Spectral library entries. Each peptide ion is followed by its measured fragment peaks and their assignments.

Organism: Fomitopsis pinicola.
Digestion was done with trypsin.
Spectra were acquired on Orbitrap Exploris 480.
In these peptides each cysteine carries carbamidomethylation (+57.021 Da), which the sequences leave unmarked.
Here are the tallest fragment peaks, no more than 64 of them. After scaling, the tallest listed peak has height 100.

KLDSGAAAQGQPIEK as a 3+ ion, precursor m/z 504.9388
	pk 129.066 21
	pk 129.102 26 y1-H2O
	pk 143.082 9
	pk 147.077 18
	pk 147.113 14 y1
	pk 149.045 32
	pk 150.046 10
	pk 154.051 9
	pk 167.056 31
	pk 168.056 9
	pk 171.077 9
	pk 175.119 24
	pk 183.149 21
	pk 186.088 14
	pk 211.144 11
	pk 226.531 11
	pk 226.563 24
	pk 233.129 11
	pk 235.074 10
	pk 258.144 21 y2-H2O
	pk 276.155 22 y2
	pk 281.052 12
	pk 282.051 14
	pk 282.150 60
	pk 296.136 11
	pk 299.061 44
	pk 301.059 29
	pk 303.178 19
	pk 340.187 14 b3-NH3
	pk 344.977 10
	pk 345.978 11
	pk 350.680 9
	pk 361.028 10
	pk 394.867 10
	pk 400.984 17
	pk 412.677 9
	pk 415.039 10
	pk 416.039 26
	pk 417.035 20
	pk 418.995 20
	pk 460.250 14
	pk 466.240 34
	pk 486.293 67 y4
	pk 523.268 10
	pk 531.291 11
	pk 563.293 100
	pk 572.305 36 b6
	pk 615.350 12
	pk 637.310 18
	pk 643.339 57 b7
	pk 644.353 30
	pk 666.323 9
	pk 671.371 49 y6
	pk 684.329 15
	pk 700.357 15
	pk 701.342 15
	pk 714.375 19 b8
	pk 773.419 17
	pk 782.399 29 y7-NH3
	pk 799.434 13 y7
	pk 815.367 18
	pk 831.399 14
	pk 944.480 11
	pk 1045.525 16
Match confidence: 0.99

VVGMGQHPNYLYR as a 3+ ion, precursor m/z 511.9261
	pk 120.081 11
	pk 129.102 59
	pk 130.066 7
	pk 130.087 15
	pk 136.076 23 Imm-Y
	pk 140.071 8
	pk 143.118 9
	pk 145.097 48
	pk 147.112 30
	pk 159.092 12
	pk 161.075 9
	pk 171.149 65 a2
	pk 173.093 21
	pk 175.119 31 y1
	pk 183.150 15
	pk 185.092 11
	pk 185.129 8
	pk 189.070 8
	pk 199.145 17 b2
	pk 212.103 9
	pk 226.531 34
	pk 226.563 69
	pk 228.135 7
	pk 238.119 9
	pk 260.197 15
	pk 278.116 7
	pk 284.124 7
	pk 301.152 10
	pk 325.188 13
	pk 370.706 9
	pk 381.212 18
	pk 391.201 8 int. NYL
	pk 416.733 16
	pk 481.748 13 y7++
	pk 483.216 16
	pk 502.284 16
	pk 506.279 15
	pk 510.253 14
	pk 518.289 9
	pk 603.343 32
	pk 623.342 23
	pk 627.311 14
	pk 631.274 10
	pk 650.387 21
	pk 654.341 7
	pk 668.321 22 y11++
	pk 668.817 24 y11++ M+1
	pk 681.357 9
	pk 703.380 9
	pk 717.853 10 y12++
	pk 721.424 14
	pk 722.410 26
	pk 728.377 7 y5
	pk 740.404 24
	pk 744.363 12
	pk 792.459 11
	pk 794.444 9
	pk 825.423 100 y6
	pk 833.442 21
	pk 850.468 18
	pk 853.487 8
	pk 962.481 21 y7
	pk 982.541 9
	pk 1053.572 14
Match confidence: 0.99

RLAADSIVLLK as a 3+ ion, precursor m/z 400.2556
	pk 120.080 19
	pk 129.066 17
	pk 129.102 28 y1-H2O
	pk 130.086 14 y1-NH3
	pk 136.075 10
	pk 137.048 10
	pk 147.113 42 y1
	pk 157.134 25
	pk 171.077 18
	pk 175.119 20
	pk 183.149 10
	pk 185.165 10
	pk 189.087 21
	pk 211.142 16
	pk 213.158 15
	pk 217.081 24
	pk 226.551 100
	pk 260.196 23 y2
	pk 331.880 10
	pk 357.248 62
	pk 381.818 10
	pk 389.645 9
	pk 412.265 13 b4
	pk 418.995 38
	pk 470.331 21
	pk 472.348 30 y4
	pk 527.294 28 b5
	pk 596.313 10 b6-H2O
	pk 614.322 14 b6
	pk 616.289 31
	pk 698.453 14
	pk 699.415 11
	pk 717.914 9
Match confidence: 0.99

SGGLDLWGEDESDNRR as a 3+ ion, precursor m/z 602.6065
	pk 127.603 6
	pk 129.102 14
	pk 136.076 9
	pk 143.118 8
	pk 145.060 6 b2
	pk 159.092 7 Imm-W
	pk 201.124 7
	pk 202.082 14 b3
	pk 223.134 9 y3++
	pk 226.535 100
	pk 226.567 85
	pk 388.687 8 y6++
	pk 396.682 7
	pk 539.234 13 y9++
	pk 632.272 32 y10++
	pk 688.813 15 y11++
	pk 689.312 17 y11++ M+1
	pk 746.322 28 y12++
	pk 1214.834 8
Match confidence: 0.99

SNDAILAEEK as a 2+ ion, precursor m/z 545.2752
	pk 129.102 61 y1-H2O
	pk 136.076 20
	pk 147.113 29 y1
	pk 158.964 53
	pk 174.660 18
	pk 175.119 30
	pk 185.055 20 b2-NH3
	pk 185.128 22 int. AI
	pk 192.808 15
	pk 202.082 37 b2
	pk 224.873 16
	pk 226.536 100
	pk 226.567 74
	pk 244.165 21
	pk 276.155 23 y2
	pk 300.082 25 b3-NH3
	pk 317.109 51 b3
	pk 371.121 28 b4-NH3
	pk 402.866 16
	pk 476.235 47 y4
	pk 589.321 63 y5
	pk 702.403 26 y6
	pk 773.440 30 y7
	pk 888.472 26 y8
	pk 1050.401 17
	pk 1087.690 17
Match confidence: 0.99